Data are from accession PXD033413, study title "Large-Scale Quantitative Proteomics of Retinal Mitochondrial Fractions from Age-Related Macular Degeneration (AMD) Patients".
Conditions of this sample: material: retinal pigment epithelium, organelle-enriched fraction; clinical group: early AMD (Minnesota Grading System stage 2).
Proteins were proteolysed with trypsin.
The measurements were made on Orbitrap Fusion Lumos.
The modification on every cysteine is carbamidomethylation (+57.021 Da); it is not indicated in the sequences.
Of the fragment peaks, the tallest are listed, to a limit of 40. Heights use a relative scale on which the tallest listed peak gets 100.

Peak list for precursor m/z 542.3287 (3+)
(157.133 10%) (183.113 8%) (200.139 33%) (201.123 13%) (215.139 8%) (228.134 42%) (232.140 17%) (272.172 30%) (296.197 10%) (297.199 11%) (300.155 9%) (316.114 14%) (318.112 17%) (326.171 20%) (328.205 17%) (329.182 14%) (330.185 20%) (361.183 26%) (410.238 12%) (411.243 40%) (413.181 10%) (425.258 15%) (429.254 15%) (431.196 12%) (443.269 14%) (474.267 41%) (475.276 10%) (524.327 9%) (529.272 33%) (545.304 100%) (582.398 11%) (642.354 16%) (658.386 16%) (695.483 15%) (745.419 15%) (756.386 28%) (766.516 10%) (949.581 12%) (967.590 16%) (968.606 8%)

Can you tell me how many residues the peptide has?
Residue count: 16.

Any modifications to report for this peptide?
No, none to report.

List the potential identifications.
  KLGLLGLANSLAIEGR (confidence 0.99)

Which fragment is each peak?
545.30 (y5), 474.27 (y4), 361.18 (y3), 232.14 (y2), 967.59 (b10), 658.39 (y6), 745.42 (y7), 695.48 (b7), 949.58 (b10-H2O), 582.40 (b6), 766.52 (b8), 300.16 (IEG internal)